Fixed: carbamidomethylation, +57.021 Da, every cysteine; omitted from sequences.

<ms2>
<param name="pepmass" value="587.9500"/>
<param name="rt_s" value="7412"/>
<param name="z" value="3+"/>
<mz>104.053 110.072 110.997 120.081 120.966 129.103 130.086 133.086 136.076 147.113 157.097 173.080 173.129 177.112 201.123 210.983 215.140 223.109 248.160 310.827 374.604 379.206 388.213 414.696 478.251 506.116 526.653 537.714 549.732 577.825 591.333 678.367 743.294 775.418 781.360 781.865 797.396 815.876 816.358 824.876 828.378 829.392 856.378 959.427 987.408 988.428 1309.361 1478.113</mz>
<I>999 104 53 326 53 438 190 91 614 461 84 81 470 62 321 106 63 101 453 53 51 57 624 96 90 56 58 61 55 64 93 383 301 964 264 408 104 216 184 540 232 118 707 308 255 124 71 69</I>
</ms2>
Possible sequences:
#1 ISYGNDALMPSLTETK with a sodium ion in place of a proton (+21.982 Da); the site is not settled - probable, 90%
Protein match: Amyloid-beta precursor protein (App, P12023)
Residues: 586-601
Organism: Mus musculus
Observed mass: 1760.828 Da
Assigned peaks:
104.053 M immonium
129.103 y1-H2O
130.086 y1-NH3
136.076 Y immonium
147.113 y1
173.129 a2
201.123 b2
215.140 internal LT
248.160 y2
379.206 y7-H2O++
388.213 y7++
478.251 y4
591.333 y5
678.367 y6
743.294 b7
775.418 y7
781.360 y14++
781.865 y14++ iso1
815.876 y15-H2O++
816.358 y15-NH3++
824.876 y15++
828.378 a8
856.378 b8
959.427 a9
987.408 b9

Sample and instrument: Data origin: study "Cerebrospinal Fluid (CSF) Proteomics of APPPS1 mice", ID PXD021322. Organism of origin: Mus musculus. The sample was digested using trypsin. Precursors were fragmented using HCD; instrument: Q Exactive.